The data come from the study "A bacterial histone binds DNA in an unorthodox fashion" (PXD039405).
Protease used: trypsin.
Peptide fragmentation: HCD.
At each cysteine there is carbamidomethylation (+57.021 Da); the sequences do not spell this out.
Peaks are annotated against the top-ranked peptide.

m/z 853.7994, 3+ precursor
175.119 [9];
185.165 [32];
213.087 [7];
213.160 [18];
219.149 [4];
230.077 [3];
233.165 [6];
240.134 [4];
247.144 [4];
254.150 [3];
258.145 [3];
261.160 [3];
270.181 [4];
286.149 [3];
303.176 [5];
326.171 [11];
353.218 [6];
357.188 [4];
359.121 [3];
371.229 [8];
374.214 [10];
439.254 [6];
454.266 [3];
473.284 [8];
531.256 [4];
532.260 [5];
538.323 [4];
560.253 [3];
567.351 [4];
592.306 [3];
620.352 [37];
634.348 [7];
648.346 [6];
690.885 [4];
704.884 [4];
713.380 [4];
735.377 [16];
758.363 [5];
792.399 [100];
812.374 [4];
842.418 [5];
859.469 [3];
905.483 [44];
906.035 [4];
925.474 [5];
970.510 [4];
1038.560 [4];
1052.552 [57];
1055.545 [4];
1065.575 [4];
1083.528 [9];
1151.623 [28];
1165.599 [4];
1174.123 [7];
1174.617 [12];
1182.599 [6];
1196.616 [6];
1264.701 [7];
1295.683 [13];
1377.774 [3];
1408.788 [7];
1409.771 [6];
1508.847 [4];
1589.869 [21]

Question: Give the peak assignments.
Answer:
m/z 175.119: y1+
m/z 185.165: a2+
m/z 213.087: internal PD
m/z 213.160: b2+
m/z 219.149: internal VF-CO
m/z 230.077: internal ND
m/z 233.165: internal FL-CO
m/z 240.134: internal EK-H2O
m/z 247.144: internal VF
m/z 258.145: internal EK
m/z 261.160: internal FL
m/z 270.181: b3+
m/z 286.149: y2-NH3+
m/z 303.176: y2+
m/z 326.171: internal PDI
m/z 353.218: b4-H2O+
m/z 357.188: y3-NH3+
m/z 359.121: internal NDE
m/z 371.229: b4+
m/z 374.214: y3+
m/z 439.254: internal PDII
m/z 454.266: internal KPDI
m/z 473.284: y4+
m/z 538.323: internal PDIIV
m/z 620.352: y5+
m/z 648.346: b12++
m/z 704.884: b13++
m/z 713.380: b7+
m/z 735.377: y6+
m/z 792.399: y7+
m/z 842.418: b8+
m/z 905.483: y8+
m/z 970.510: b9+
m/z 1052.552: y9+
m/z 1151.623: y10+
m/z 1165.599: y21-NH3++
m/z 1174.123: y21++
m/z 1174.617: y21++ isotope
m/z 1182.599: b11+
m/z 1264.701: y11+
m/z 1295.683: b12+
m/z 1377.774: y12+
m/z 1589.869: y14+

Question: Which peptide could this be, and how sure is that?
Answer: IVGTLNDEKPDIIVFLGDFVAQR
Confidence: 0.99

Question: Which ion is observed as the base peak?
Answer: m/z 792.399 is identified as y7+, representing the last 7 residues (GDFVAQR), charge 1+.